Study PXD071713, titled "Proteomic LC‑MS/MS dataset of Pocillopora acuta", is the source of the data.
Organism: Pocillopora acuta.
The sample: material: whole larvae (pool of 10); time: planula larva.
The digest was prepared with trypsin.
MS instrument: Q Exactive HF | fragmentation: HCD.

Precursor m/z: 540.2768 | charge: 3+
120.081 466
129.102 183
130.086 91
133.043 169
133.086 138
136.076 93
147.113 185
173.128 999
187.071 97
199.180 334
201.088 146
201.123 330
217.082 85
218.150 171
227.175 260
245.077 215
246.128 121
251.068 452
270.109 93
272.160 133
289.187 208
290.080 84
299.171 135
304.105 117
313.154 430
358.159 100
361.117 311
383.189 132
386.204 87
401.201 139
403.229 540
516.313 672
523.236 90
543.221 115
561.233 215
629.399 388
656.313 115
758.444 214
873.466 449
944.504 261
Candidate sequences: {"SIAEC[+57.0215]LADELINAAK isolated at M+1": 0.90}
Bond coverage: 13 of 14
Observed mass: 1617.809 Da (M+1 peak)
Order taken from the database: S1-I2
Fragment matches:
129.102	y1-H2O
130.086	y1-NH3
133.043	imm C(cam)
147.113	y1
173.128	a2
187.071	int AD
199.180	int LI-CO
201.088	int AE
201.123	b2
217.082	int DE-CO
218.150	y2
227.175	int LI
245.077	int DE
272.160	b3
289.187	y3
290.080	int EC[+57.0215]
299.171	int INA
358.159	int DEL
361.117	int AEC[+57.0215]
383.189	b4-H2O
386.204	y4-NH3
401.201	b4
403.229	y4
516.313	y5
543.221	b5-H2O
561.233	b5
629.399	y6
656.313	b6-H2O
758.444	y7
873.466	y8
944.504	y9